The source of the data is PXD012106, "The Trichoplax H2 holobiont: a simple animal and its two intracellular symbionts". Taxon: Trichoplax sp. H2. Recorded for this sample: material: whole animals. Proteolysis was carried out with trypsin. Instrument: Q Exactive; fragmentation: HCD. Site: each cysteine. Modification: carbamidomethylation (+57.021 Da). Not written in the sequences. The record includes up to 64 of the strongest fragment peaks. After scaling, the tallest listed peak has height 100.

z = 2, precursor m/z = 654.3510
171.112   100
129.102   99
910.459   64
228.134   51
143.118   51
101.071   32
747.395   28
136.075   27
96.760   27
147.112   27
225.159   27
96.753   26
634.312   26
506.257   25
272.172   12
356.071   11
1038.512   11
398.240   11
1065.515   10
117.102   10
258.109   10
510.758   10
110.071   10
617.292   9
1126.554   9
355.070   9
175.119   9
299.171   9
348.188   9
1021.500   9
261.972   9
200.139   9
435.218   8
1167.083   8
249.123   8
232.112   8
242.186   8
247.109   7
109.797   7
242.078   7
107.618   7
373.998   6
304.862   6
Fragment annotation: {"147.112": "y1+ +K", "348.188": "y3+ +NS", "435.218": "y4+ +S", "506.257": "y5+ +A", "634.312": "y6+ +Q", "747.395": "y7+ +I", "910.459": "y8+ +Y", "1038.512": "y9+ +Q", "171.112": "b2+ +VA", "398.240": "b4+ +VQ", "129.102": "y1-H2O+", "617.292": "y6-NH3+", "1021.500": "y9-NH3+", "510.758": "y9-H2O++", "143.118": "a2+", "242.186": "a3+", "200.139": "int VQ-CO", "228.134": "int VQ", "299.171": "int AVQ", "101.071": "immonium Q", "136.075": "immonium Y"}
Peptide call: VAVQYIQASNSK
Confidence: confident
Theoretical neutral mass: 1306.6881 Da
Cleavages seen: 9 of 11
Source protein: Uncharacterized protein (TRIADDRAFT_27419, B3S1B7)
Protein positions: 225-236
Precursor neutral mass: 1306.687 Da